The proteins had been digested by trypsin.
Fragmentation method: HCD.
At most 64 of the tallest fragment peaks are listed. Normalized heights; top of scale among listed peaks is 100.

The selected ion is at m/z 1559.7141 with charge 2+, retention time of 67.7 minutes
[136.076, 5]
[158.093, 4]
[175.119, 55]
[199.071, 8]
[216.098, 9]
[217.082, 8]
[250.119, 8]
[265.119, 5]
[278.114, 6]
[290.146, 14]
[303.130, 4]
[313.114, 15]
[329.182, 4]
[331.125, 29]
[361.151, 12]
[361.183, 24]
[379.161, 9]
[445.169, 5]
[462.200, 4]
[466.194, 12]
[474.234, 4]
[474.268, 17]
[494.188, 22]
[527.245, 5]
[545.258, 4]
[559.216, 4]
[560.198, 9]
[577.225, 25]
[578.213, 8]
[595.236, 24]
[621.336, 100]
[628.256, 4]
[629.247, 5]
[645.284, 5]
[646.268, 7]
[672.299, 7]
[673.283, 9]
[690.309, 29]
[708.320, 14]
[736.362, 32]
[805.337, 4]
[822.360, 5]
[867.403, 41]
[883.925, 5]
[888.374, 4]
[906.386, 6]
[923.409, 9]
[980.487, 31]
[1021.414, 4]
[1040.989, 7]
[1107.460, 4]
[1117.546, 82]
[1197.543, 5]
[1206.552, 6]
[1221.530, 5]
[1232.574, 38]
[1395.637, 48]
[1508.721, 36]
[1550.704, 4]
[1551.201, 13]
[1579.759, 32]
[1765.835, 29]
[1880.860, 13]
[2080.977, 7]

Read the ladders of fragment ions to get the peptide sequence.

For precursor m/z 1559.7141 and charge 2+: neutral mass 3117.414 Da.

y ladder, read from the C-terminal end, beginning with water plus a proton (19.018):
y1 175.119: +156.101 = R
y2 290.146: +115.027 = D
y3 361.183: +71.037 = A
y4 474.268: +113.085 = L/I
y5 621.336: +147.068 = F
y6 736.362: +115.026 = D
y7 867.403: +131.041 = M
y8 980.487: +113.084 = L/I
y9 1117.546: +137.059 = H
y10 1232.574: +115.028 = D
y11 1395.637: +163.063 = Y
y12 1508.721: +113.084 = L/I
y13 1579.759: +71.038 = A
y14 1765.835: +186.076 = W
y15 1880.860: +115.025 = D
y17 2080.977: +200.117 = possibly L/I + S, or T + V (order not shown)
Taking the last y ion from MH+ leaves 1037.44 = residues left unassigned

Starting from a proton (1.007), the b series reads from the N-terminus:
b2 217.082: +216.075 = possibly D + T, or E + S (order not shown)
b3 331.125: +114.043 = N
b4 494.188: +163.063 = Y
b5 595.236: +101.048 = T
b6 708.320: +113.084 = L/I
b7 822.360: +114.040 = N
b8 923.409: +101.049 = T

Across the two ladders, b 923.409 to the complement of y 2080.977: 115.04 = D

So far the sequence reads {216.075}NYTLNTD{200.117}DWALYDHLMDFLADR, with masses in place of the unread parts. L = Leu or Ile.

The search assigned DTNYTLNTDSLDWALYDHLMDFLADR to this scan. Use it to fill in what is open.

216.075 = DT (calculated 216.075)
200.117 = SL (calculated 200.116)
The peptide's calculated mass is 3117.403 Da.

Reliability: firm
Fragment matches:
136.076: immonium Y
158.093: y1-NH3
175.119: y1
199.071: b2-H2O
216.098: TN internal
217.082: b2
250.119: NY-CO internal
265.119: YT internal
278.114: NY internal
290.146: y2
303.130: a3
313.114: b3-H2O
329.182: TLN internal
331.125: b3
361.151: TNY-H2O internal
361.183: y3
379.161: TNY internal
466.194: a4
474.268: y4
494.188: b4
577.225: b5-H2O
578.213: b5-NH3
595.236: b5
621.336: y5
690.309: b6-H2O
708.320: b6
736.362: y6
805.337: b7-NH3
822.360: b7
867.403: y7
906.386: b8-NH3
923.409: b8
980.487: y8
1021.414: b9-NH3
1040.989: y17²⁺
1107.460: b10-H2O
1117.546: y9
1197.543: y20-NH3²⁺
1221.530: b11-NH3
1232.574: y10
1395.637: y11
1508.721: y12
1550.704: parent-H2O²⁺
1551.201: parent-NH3²⁺
1579.759: y13
1765.835: y14
1880.860: y15
2080.977: y17